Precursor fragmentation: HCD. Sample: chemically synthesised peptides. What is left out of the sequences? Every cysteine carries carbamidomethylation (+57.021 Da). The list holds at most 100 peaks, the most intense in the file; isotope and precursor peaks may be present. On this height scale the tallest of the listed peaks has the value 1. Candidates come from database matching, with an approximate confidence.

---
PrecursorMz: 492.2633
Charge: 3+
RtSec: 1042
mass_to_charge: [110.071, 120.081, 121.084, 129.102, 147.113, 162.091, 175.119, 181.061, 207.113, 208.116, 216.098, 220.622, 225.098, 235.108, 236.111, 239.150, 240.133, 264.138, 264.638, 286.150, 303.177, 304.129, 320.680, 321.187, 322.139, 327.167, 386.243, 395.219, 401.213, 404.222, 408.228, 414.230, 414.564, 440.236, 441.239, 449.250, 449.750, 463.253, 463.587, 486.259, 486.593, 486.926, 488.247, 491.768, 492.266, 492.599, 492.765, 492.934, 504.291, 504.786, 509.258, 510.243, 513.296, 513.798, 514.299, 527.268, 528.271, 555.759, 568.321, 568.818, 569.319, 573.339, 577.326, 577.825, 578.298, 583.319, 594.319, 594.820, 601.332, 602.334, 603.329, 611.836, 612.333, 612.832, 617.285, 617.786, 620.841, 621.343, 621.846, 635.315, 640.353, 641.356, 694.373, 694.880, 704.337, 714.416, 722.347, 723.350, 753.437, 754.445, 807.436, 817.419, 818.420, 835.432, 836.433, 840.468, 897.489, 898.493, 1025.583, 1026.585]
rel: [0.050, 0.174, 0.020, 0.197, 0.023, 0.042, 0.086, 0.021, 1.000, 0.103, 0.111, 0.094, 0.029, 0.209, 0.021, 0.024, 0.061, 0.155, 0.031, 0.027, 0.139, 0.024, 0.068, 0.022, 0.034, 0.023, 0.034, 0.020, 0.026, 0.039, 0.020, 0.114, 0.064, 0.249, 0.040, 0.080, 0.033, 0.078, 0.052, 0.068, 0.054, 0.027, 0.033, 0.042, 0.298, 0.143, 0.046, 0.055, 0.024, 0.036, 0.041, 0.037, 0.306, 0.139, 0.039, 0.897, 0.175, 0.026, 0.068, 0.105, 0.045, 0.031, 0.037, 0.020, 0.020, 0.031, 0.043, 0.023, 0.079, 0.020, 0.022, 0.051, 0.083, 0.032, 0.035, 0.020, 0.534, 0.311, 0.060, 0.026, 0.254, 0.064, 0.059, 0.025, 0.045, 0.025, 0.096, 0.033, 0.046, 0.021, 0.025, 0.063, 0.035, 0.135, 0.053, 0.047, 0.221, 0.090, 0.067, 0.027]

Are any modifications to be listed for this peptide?
Negative.

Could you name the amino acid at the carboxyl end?
Arginine, written R.

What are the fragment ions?
175.12 is y1; 303.18 is y2; 440.24 is y3; 220.62 is y3²⁺; 527.27 is y4; 264.14 is y4²⁺; 640.35 is y5; 320.68 is y5²⁺; 753.44 is y6; 840.47 is y7; 897.49 is y8; 449.25 is y8²⁺; 1025.58 is y9; 513.30 is y9²⁺; 577.33 is y10²⁺; 620.84 is y11²⁺; 414.23 is y11³⁺; 694.37 is y12²⁺; 463.25 is y12³⁺; 235.11 is b2; 322.14 is b3; 578.30 is b5; 635.32 is b6; 722.35 is b7; 835.43 is b8; 286.15 is y2-NH3; 509.26 is y4-H2O; 510.24 is y4-NH3; 504.29 is y9-H2O²⁺; 504.79 is y9-NH3²⁺; 568.32 is y10-H2O²⁺; 568.82 is y10-NH3²⁺; 611.84 is y11-H2O²⁺; 612.33 is y11-NH3²⁺; 304.13 is b3-H2O; 704.34 is b7-H2O; 817.42 is b8-H2O; 207.11 is a2; 807.44 is a8; 486.26 is parent-H2O³⁺; 492.27 is parent³⁺; 216.10 is internal SQ; 225.10 is internal SH; 401.21 is internal SQKG; 110.07 is imm H; 120.08 is imm F; 121.08 is imm F iso1; 208.12 is a2 iso1; 236.11 is b2 iso1; 264.64 is y4²⁺ iso1; 414.56 is y11³⁺ iso1; 441.24 is y3 iso1; 449.75 is y8²⁺ iso1; 463.59 is y12³⁺ iso1; 486.59 is parent-H2O³⁺ iso1; 486.93 is parent-H2O³⁺ iso2; 492.60 is parent³⁺ iso1; 492.93 is parent³⁺ iso2; 513.80 is y9²⁺ iso1; 514.30 is y9²⁺ iso2; 528.27 is y4 iso1; 569.32 is y10-NH3²⁺ iso1; 577.83 is y10²⁺ iso1; 612.83 is y11-NH3²⁺ iso1; 621.34 is y11²⁺ iso1; 621.85 is y11²⁺ iso2; 641.36 is y5 iso1; 694.88 is y12²⁺ iso1; 723.35 is b7 iso1; 754.45 is y6 iso1; 818.42 is b8-H2O iso1; 836.43 is b8 iso1; 898.49 is y8 iso1; 1026.59 is y9 iso1

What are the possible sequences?
SFSQKGSLISHQR (99%)